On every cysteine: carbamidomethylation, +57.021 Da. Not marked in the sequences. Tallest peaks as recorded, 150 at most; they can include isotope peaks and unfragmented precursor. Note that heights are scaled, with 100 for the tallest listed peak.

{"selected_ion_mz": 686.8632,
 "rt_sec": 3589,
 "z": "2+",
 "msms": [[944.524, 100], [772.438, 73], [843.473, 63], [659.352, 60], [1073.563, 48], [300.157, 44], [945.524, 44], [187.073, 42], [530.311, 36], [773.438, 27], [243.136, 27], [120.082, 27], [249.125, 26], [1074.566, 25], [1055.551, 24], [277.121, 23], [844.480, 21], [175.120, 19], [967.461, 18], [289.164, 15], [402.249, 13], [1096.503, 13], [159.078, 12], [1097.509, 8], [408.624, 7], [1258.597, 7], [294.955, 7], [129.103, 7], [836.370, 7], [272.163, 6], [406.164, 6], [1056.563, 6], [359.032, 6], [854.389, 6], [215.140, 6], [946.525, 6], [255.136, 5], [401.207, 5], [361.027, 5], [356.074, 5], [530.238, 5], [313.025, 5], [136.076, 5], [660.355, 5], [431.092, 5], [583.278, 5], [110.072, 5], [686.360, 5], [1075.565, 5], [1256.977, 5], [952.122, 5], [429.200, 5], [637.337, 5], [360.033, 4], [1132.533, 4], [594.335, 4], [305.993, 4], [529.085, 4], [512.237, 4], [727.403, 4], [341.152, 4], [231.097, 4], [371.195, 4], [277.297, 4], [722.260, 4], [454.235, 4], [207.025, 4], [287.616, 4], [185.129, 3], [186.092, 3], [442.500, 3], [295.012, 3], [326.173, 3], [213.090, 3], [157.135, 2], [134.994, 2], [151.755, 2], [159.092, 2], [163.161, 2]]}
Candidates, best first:
1. DALETALEQLNR (confidence 99%)
PTMs: none; Mass error: +9.1 ppm; Matched intensity: 72%; Bonds covered: 10 of 11
Ion assignments:
157.14	int AL-28
159.08	a2
175.12	y1
185.13	int AL
187.07	b2
213.09	int ET-18
215.14	int LE-28
231.10	int ET
243.14	int LE
272.16	a3
289.16	y2
300.16	b3
371.20	int LEQ
401.21	a4
402.25	y3
429.20	b4
512.24	b5-18
530.31	y4
583.28	b6-18
659.35	y5
660.36	y5 isotope
772.44	y6
773.44	y6 isotope
843.47	y7
844.48	y7 isotope
944.52	y8
945.52	y8 isotope
946.53	y8 2nd isotope
1055.55	y9-18
1056.56	y9-18 isotope
1073.56	y9
1074.57	y9 isotope
1075.57	y9 2nd isotope

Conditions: Sample: Homo sapiens. The fragments were produced by HCD.